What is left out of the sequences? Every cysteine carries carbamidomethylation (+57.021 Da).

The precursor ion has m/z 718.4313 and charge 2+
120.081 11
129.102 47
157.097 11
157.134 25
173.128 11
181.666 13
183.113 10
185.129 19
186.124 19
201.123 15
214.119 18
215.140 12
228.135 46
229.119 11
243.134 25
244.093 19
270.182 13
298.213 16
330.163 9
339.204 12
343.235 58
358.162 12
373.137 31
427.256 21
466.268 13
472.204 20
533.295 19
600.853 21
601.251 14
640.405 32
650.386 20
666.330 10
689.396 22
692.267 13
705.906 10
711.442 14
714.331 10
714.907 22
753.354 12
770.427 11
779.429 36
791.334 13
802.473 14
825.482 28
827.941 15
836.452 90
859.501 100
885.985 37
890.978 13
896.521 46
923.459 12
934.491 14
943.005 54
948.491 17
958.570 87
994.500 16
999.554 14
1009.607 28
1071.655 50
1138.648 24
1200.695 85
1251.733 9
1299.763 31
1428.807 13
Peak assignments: y1-H2O (129.102), a2 (157.134), b2 (185.129), b3 (298.213), y3 (343.235), b4 (427.256), y6 (640.405), y7 (711.442), b8-NH3 (779.429), y8 (825.482), y9 (896.521), y10 (1009.607), y11 (1138.648), y12 (1251.733)
Putative IDs:
1) ALLELANAPTVPVK, probability 99%
Modifications: none
Bonds covered: 8 of 13
Neutral mass: 1434.848 Da
Another precursor seems to contribute: GVINVNEEVEIVGIRPSTTK, 3+, precursor 718.73. Ions: b2 (157.097), b3 (270.182), y5 (533.295), y6 (689.396), y8 (859.501), y9 (958.570), y10 (1071.655), y11 (1200.695), y12 (1299.763), y13 (1428.807)

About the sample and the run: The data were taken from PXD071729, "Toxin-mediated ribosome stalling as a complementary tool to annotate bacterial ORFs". The biological material was derived from Mycobacterium tuberculosis H37Rv. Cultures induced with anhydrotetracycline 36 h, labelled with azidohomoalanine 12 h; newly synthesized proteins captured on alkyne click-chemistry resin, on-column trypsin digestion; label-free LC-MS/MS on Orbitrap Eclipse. Protease: trypsin. Instrument for these spectra: Orbitrap Eclipse.